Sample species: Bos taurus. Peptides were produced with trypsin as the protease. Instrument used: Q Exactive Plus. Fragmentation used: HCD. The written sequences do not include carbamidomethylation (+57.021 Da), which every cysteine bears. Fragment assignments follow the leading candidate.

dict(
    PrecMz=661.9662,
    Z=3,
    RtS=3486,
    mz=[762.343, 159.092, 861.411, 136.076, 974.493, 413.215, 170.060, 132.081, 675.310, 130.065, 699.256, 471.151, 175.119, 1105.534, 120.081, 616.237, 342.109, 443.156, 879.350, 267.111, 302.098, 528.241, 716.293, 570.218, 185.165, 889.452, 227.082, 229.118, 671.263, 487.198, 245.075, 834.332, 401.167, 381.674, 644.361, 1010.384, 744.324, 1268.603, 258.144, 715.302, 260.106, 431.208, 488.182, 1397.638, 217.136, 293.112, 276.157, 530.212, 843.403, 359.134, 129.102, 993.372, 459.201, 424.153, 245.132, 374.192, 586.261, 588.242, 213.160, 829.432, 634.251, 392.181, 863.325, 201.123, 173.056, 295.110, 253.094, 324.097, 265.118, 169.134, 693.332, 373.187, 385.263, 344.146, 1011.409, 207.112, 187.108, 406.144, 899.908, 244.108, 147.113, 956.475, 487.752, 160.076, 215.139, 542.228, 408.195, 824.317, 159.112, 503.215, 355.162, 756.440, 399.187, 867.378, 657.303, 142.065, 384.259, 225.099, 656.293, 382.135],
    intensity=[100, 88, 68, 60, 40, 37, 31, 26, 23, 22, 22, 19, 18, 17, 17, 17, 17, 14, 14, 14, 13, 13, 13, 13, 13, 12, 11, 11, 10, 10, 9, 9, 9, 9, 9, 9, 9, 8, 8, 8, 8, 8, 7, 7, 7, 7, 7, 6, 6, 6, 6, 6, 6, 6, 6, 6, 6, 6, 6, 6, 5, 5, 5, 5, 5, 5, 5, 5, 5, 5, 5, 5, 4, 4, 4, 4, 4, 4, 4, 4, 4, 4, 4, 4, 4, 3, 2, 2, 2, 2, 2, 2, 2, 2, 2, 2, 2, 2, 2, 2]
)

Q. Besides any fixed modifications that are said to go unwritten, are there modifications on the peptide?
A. None.

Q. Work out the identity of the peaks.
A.
ion	m/z
y1 +K	147.11
y2 +E	276.16
y3 +H	413.22
y3^2	207.11
y4 +D	528.24
y5 +F	675.31
y6 +S	762.34
y6^2	381.67
y7 +V	861.41
y7^2	431.21
y8 +L	974.49
y8^2	487.75
y9 +M	1105.53
y10 +Y	1268.60
y11 +E	1397.64
b2 +WG	244.11
b3 +D	359.13
b4 +E	488.18
b6 +VE	716.29
b7 +Y	879.35
b8 +M	1010.38
y1-H2O	129.10
y2-H2O	258.14
y5-H2O	657.30
y6-H2O	744.32
y7-H2O	843.40
y8-H2O	956.48
prec-NH3^3	656.29
internal VS-CO	159.11
internal GD	173.06
internal LV-CO	185.17
internal VS	187.11
internal EV-CO	201.12
internal LV	213.16
internal ML-CO	217.14
internal DH-CO	225.10
internal EV	229.12
internal DE	245.08
internal ML	245.13
internal DH	253.09
internal EY-CO	265.12
internal EY	293.11
internal YM	295.11
internal GDE	302.10
internal DEV	344.15
internal DHE	382.14
internal VEY	392.18
internal GDEV	401.17
internal EYM-H2O	406.14
internal YML	408.20
internal EYM	424.15
F immonium	120.08
Y immonium	136.08
W immonium	159.09

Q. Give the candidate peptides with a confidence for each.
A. WGDEVEYMLVSFDHEK (very high, 99%)

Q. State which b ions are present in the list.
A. b2, b3, b4, b6, b7 and b8.

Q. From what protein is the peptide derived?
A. Glutamate--cysteine ligase (GCLC, A0A3Q1MN33), residues 47 to 62.

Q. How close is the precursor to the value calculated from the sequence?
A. The expected m/z is 661.9646, making the error +2.4 ppm.

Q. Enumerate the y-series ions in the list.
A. y1, y2, y3, y4, y5, y6, y7, y8, y9, y10 and y11.